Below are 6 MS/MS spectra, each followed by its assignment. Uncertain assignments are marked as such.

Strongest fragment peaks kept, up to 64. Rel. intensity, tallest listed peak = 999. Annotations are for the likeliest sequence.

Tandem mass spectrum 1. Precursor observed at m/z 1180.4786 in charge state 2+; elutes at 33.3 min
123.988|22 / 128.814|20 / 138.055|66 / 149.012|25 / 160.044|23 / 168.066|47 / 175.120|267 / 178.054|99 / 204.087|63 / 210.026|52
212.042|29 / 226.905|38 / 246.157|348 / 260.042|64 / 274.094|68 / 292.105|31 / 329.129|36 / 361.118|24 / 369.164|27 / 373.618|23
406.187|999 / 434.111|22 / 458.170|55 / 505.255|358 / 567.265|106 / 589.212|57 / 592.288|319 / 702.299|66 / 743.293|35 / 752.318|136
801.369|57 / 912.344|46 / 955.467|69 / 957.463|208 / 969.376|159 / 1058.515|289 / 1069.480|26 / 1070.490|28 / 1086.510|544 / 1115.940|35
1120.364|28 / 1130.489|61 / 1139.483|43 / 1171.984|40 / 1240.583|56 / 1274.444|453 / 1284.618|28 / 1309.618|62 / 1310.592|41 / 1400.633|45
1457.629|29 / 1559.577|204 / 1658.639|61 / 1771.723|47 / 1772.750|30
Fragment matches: 175.120 [y1]; 246.157 [y2]; 329.129 [int(PC[Carbamidomethyl]A)]; 361.118 [int(C[Carbamidomethyl]AE)]; 406.187 [y3]; 458.170 [int(PC[Carbamidomethyl]AE)]; 505.255 [y4]; 589.212 [b5]; 592.288 [y5]; 702.299 [b6]; 752.318 [y6]; 801.369 [b7]; 912.344 [y7]; 957.463 [b8]; 969.376 [y8]; 1058.515 [a9]; 1069.480 [b9-NH3]; 1070.490 [b9-NH3 isotope]; 1086.510 [b9]; 1120.364 [y9]; 1240.583 [b11]; 1274.444 [y11]; 1559.577 [y13]; 1658.639 [y14]; 1771.723 [y15]
Possible peptides:
  MPC[Carbamidomethyl]AELVREPGC[Trioxidation]GC[Carbamidomethyl]C[Carbamidomethyl]SVC[Carbamidomethyl]AR (prob. 90%)

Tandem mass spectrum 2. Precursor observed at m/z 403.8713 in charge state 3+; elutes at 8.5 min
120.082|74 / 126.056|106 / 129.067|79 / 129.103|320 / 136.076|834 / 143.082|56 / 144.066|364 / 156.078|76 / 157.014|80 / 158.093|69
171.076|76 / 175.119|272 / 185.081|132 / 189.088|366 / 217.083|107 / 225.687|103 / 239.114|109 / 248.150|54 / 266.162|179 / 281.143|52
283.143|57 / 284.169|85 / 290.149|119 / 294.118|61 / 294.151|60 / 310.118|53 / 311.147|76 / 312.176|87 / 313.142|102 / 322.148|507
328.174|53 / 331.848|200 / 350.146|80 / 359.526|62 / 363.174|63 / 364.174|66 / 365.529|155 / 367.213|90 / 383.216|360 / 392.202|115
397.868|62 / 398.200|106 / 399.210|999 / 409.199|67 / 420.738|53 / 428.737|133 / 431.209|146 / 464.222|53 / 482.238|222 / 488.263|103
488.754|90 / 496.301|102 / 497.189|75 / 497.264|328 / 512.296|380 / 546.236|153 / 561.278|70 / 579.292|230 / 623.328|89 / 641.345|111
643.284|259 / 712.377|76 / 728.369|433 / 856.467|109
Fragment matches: 156.078 [y2-NH3++]; 158.093 [y1-NH3]; 175.119 [y1]; 189.088 [a2]; 217.083 [b2]; 239.114 [int(TH)]; 266.162 [int(HK)]; 311.147 [y2-NH3]; 328.174 [y2]; 331.848 [y8+++]; 365.529 [y9+++]; 367.213 [int(THK)]; 397.868 [precursor-H2O+++]; 398.200 [precursor-NH3+++]; 399.210 [y3]; 428.737 [y7++]; 464.222 [b4-H2O]; 482.238 [b4]; 488.263 [y8-H2O++]; 488.754 [y8-NH3++]; 497.264 [y8++]; 512.296 [y4]; 623.328 [y5-H2O]; 641.345 [y5]; 728.369 [y6]; 856.467 [y7]
Possible peptides:
  DTHKSEIAH[Oxidation]R (prob. 75%)

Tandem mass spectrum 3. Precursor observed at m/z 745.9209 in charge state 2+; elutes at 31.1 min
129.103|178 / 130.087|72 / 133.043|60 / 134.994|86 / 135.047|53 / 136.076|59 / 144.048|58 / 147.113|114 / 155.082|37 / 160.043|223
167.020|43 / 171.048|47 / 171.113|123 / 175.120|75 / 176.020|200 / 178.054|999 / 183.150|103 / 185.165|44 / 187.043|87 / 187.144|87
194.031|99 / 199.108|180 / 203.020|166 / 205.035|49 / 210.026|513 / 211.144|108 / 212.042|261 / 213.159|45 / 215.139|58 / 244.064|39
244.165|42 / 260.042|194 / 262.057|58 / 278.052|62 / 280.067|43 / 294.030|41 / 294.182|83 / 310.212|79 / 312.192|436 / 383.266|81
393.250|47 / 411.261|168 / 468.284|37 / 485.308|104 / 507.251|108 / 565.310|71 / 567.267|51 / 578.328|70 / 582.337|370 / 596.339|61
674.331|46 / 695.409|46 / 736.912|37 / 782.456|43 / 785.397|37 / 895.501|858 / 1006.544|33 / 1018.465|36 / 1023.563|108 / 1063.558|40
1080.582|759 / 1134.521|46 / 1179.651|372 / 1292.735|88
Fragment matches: 155.082 [int(PG)]; 171.113 [a2]; 175.120 [y1]; 183.150 [int(PI-CO)]; 185.165 [int(IV-CO)]; 199.108 [b2]; 211.144 [int(PI)]; 213.159 [int(IV)]; 294.182 [b3-H2O]; 310.212 [int(PIV)]; 312.192 [b3]; 383.266 [a4]; 393.250 [b4-H2O]; 411.261 [b4]; 468.284 [b5]; 565.310 [y6-NH3]; 578.328 [b6-H2O]; 582.337 [y6]; 596.339 [b6]; 736.912 [precursor-H2O++]; 782.456 [y8]; 895.501 [y9]; 1023.563 [y10]; 1080.582 [y11]; 1179.651 [y12]; 1292.735 [y13]
Possible peptides:
  TPIVGQP[Oxidation]SIPGGPVR (prob. 90%)

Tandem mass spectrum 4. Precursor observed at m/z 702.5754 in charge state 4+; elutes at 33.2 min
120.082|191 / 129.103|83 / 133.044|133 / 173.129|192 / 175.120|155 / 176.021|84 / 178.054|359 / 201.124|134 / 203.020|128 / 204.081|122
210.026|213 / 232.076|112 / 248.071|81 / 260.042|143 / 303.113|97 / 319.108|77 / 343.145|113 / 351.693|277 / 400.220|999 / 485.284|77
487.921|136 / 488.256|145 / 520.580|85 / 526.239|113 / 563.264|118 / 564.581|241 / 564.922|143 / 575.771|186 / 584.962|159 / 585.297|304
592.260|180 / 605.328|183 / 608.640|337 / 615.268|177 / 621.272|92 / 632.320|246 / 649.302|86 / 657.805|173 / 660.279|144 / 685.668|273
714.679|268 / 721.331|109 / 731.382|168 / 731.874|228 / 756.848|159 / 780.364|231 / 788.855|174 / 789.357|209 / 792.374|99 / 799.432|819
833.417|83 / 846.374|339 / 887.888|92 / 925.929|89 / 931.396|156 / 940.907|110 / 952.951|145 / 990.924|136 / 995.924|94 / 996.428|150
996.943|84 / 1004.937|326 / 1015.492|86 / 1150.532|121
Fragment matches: 120.082 [imm(F)]; 173.129 [int(TV-CO)]; 175.120 [y1]; 201.124 [int(TV)]; 351.693 [y6++]; 400.220 [y7++]; 526.239 [b13+++]; 564.581 [b14+++]; 605.328 [y5]; 657.805 [b11++]; 660.279 [b6]; 788.855 [b13++]; 789.357 [b13++ isotope]; 799.432 [y7]; 846.374 [b14++]; 887.888 [b15-H2O++]; 995.924 [b17-H2O++]; 996.428 [b17-H2O++ isotope]; 1004.937 [b17++]
Possible peptides:
  AEMGRN[Deamidated]RDFVHFDDTSEPPTETVR (prob. 60%)
  AEMGRNR[Deamidated]DFVHFDDTSEPPTETVR (prob. 10%)
  AEMGR[Deamidated]NRDFVHFDDTSEPPTETVR (prob. 10%)
Positional isomers that this scan does not fully resolve.

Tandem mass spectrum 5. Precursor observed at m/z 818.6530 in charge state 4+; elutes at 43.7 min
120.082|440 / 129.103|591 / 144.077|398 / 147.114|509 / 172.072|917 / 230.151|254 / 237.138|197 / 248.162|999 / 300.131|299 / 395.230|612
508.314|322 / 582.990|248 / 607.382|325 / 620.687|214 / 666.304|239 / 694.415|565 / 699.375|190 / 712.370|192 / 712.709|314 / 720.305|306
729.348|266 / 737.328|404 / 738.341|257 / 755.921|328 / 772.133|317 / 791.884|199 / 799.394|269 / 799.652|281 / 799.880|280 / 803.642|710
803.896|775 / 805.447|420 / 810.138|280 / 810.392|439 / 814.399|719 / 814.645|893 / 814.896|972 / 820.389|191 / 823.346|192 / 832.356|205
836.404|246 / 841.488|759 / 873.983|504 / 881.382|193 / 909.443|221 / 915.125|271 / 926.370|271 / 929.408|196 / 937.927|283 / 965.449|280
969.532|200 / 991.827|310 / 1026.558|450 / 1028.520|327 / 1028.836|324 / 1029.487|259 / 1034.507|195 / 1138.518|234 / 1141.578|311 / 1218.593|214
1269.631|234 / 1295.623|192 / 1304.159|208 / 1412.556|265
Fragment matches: 120.082 [imm(F)]; 129.103 [y1-H2O]; 144.077 [a1]; 147.114 [y1]; 172.072 [b1]; 230.151 [y2-H2O]; 248.162 [y2]; 300.131 [b2]; 395.230 [y3]; 508.314 [y4]; 582.990 [y15+++]; 607.382 [y5]; 620.687 [y16+++]; 666.304 [b5]; 694.415 [y6]; 699.375 [y12++]; 712.370 [y18+++]; 712.709 [y18+++ isotope]; 720.305 [b6-NH3]; 737.328 [b6]; 755.921 [y13++]; 805.447 [y14++]; 814.399 [precursor-NH3++++]; 814.645 [precursor-NH3++++ isotope]; 814.896 [precursor-NH3++++ 2nd isotope]; 823.346 [b14-NH3++]; 836.404 [b7]; 841.488 [y7]; 873.983 [y15++]; 881.382 [b15++]; 915.125 [y24+++]; 929.408 [b16-NH3++]; 937.927 [b16++]; 965.449 [b8]; 969.532 [y8]; 1026.558 [y9]; 1141.578 [y10]; 1218.593 [y21++]; 1269.631 [y11]; 1412.556 [b12]
Possible peptides:
  [Carbamyl]-QQTQHAVEGDC[Carbamidomethyl]DIHVLKQDGQFSVLFTK (prob. 90%)

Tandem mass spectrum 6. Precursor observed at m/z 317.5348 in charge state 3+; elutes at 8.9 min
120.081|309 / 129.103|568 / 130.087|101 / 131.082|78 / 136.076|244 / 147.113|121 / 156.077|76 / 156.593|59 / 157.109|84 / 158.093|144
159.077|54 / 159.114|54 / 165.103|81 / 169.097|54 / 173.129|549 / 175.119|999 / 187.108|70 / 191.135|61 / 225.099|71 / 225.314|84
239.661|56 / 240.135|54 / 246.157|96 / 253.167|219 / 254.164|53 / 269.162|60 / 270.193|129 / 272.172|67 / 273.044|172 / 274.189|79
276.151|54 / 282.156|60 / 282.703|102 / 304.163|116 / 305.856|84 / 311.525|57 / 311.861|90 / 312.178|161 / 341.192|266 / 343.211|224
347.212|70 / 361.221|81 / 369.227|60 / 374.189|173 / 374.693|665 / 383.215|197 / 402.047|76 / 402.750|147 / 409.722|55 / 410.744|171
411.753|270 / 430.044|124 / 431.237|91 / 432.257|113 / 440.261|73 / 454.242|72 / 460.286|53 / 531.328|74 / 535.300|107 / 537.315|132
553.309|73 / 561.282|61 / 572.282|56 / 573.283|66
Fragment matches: -
Possible peptides: not identified

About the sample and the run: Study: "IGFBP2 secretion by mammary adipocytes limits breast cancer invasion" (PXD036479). The sample material stems from Homo sapiens. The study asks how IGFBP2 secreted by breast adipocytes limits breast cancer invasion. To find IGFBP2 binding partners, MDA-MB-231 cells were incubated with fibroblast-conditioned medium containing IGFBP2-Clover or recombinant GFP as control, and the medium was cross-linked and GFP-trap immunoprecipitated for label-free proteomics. Digestion enzyme: trypsin. Instrument: Q Exactive HF, HCD.